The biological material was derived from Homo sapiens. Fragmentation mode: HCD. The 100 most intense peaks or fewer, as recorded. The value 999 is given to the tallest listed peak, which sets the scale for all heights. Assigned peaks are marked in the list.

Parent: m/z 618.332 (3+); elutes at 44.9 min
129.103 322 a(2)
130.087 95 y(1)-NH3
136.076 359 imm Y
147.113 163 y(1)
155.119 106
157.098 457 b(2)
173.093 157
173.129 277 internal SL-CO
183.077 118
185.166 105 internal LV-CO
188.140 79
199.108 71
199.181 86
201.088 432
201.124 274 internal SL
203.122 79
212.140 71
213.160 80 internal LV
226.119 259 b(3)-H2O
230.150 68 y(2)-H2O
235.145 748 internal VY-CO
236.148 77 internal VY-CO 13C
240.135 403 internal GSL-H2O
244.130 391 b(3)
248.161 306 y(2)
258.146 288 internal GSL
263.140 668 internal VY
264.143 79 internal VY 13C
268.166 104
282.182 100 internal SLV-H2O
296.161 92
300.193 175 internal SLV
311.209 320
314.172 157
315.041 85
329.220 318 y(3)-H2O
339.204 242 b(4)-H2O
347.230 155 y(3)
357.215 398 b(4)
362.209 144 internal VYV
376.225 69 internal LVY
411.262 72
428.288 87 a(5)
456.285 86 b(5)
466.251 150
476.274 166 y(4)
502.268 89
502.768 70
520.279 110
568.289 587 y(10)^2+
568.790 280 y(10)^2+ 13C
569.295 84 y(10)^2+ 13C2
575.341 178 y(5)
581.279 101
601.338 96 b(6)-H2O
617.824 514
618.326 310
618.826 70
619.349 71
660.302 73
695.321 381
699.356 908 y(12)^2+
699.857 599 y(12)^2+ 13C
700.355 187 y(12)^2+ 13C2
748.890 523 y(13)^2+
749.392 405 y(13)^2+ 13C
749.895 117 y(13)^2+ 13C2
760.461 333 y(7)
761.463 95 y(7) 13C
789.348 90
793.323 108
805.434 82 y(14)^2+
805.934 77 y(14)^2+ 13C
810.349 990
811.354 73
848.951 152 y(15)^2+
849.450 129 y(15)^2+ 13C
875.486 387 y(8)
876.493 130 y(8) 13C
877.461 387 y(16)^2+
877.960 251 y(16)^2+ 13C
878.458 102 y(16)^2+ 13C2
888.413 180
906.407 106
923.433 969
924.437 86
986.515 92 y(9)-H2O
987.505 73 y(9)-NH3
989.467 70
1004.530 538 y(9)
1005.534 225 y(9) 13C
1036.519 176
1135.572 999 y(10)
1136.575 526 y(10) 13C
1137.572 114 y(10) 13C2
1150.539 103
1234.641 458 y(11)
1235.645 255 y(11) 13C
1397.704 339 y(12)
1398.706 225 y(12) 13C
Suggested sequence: VGSLVYVMEDGKVEVTK
Estimated probability: 0.99
Theoretical neutral mass: 1851.9652 Da
Cleavages seen: 15 of 16
Species: Homo sapiens
Neutral mass: 1851.974 Da
Stretches of unproven order: G11-K12